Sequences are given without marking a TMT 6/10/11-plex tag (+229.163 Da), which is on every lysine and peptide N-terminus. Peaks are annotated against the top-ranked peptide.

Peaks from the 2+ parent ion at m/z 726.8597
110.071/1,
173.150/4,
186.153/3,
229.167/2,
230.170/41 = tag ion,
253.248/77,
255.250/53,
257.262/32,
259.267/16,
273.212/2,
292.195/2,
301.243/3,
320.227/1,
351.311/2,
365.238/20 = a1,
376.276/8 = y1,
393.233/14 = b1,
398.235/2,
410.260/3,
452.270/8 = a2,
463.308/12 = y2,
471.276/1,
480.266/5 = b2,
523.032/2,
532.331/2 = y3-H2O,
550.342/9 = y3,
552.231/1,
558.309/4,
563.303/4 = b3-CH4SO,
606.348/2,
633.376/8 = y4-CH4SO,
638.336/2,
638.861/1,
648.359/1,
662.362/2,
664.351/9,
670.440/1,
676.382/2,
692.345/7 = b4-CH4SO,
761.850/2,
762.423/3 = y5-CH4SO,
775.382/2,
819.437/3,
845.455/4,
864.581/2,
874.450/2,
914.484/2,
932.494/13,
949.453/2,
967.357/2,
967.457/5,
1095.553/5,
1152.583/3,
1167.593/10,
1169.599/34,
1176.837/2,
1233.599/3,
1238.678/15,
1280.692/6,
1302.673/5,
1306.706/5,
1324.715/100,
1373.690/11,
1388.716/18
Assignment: YSM(+15.99)EM(+15.99)SSK
Confidence in the match: fairly high, 90%
Other possibilities: none
Chemical formula: C55[13C]8H103N11[15N]2O21S2 | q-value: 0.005 | Precursor neutral mass: 1451.705 Da | Stretches of unproven order: M3-M5

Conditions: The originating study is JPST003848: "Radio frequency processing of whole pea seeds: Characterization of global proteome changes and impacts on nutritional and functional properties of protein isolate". Taxon: Lathyrus oleraceus subsp. oleraceus. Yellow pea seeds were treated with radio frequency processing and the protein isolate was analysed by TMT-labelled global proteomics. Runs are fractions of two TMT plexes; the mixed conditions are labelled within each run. Experimental condition: material: seed protein isolate. Protease for the digest: trypsin. Instrument = Q Exactive.